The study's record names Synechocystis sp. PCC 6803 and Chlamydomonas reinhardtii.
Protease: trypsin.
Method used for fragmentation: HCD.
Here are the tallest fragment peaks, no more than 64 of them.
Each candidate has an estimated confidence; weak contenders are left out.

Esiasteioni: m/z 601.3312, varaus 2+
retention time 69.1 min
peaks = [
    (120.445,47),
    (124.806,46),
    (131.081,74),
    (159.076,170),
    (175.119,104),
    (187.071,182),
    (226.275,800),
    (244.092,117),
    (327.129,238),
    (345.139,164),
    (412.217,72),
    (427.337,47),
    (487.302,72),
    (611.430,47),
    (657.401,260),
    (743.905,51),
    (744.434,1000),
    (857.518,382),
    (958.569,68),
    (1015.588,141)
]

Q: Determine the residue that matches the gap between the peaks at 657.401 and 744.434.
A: Subtraction gives 87.033, which matches the residue mass of serine (S) (87.032).

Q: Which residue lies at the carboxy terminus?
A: Arginine (R).

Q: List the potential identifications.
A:
  DAGTISGLNVVR (very strong)

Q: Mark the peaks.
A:
- 159.076: a2
- 175.119: y1
- 187.071: b2
- 244.092: b3
- 327.129: b4-H2O
- 345.139: b4
- 487.302: y4
- 657.401: y6
- 744.434: y7
- 857.518: y8
- 958.569: y9
- 1015.588: y10

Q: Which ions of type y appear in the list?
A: y1, y4, y6, y7, y8, y9 and y10.